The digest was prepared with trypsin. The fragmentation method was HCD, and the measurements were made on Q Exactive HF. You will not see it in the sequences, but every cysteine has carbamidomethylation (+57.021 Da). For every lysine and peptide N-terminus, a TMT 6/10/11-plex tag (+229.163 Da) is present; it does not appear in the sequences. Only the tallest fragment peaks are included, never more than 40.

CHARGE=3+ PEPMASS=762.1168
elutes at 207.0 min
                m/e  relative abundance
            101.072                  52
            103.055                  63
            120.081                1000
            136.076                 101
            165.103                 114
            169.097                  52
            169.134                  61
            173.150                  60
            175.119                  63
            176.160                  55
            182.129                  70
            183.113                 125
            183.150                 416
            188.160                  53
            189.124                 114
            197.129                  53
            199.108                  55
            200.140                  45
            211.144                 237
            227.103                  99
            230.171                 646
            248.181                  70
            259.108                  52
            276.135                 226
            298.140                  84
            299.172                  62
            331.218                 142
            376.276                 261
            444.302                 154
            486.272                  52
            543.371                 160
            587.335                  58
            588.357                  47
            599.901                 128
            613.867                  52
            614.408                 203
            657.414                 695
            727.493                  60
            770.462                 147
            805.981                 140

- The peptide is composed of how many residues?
  The peptide is 17 residues long.

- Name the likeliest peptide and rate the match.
  TIVAINKDPEAPIFQVA
Probability correct: 99%
Could also be: none

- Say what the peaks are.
  y2 (189.124), b1 (331.218), b2 (444.302), b3 (543.371), b4 (614.408), b5 (727.493), b7^2+ (599.901), b8^2+ (657.414), b10^2+ (770.462), b11^2+ (805.981), y3-H2O (299.172), int. AP (169.097), int. PI-CO (183.150), int. PE-CO (199.108), int. PI (211.144), int. PE (227.103), int. FQ (276.135), int. PEA (298.140), int. PIFQ (486.272), int. NKD (587.335), imm Q (101.072), imm F (120.081), whole tag (230.171)